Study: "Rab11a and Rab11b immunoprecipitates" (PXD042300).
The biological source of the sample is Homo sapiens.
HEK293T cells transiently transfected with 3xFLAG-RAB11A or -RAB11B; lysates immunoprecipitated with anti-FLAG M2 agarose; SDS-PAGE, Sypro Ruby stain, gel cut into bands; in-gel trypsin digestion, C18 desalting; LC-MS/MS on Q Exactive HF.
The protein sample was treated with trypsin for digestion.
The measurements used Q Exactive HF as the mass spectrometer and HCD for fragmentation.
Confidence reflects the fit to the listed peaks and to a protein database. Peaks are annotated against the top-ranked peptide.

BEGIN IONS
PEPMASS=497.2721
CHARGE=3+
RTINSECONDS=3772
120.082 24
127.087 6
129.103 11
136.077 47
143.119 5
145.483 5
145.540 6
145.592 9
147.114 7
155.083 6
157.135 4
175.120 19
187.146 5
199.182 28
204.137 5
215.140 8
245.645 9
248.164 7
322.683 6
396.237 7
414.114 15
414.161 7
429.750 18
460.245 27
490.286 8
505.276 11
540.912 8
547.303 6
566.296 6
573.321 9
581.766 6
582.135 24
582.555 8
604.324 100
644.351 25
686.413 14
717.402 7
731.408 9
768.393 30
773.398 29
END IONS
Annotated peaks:
y6 604.324
b6 773.398
b5 644.351
imm F 120.082
y1 175.120
y4++ 245.645
y4 490.286
y7 717.402
y5 547.303
b5++ 322.683
Shortlist:
1) RKPFDEIGGPAFR, near certain, 99%
Calculated monoisotopic mass: 1488.7837 Da; Precursor mass error: +7.2 ppm; Intensity explained: 39%; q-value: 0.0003; Protein's organism: Homo sapiens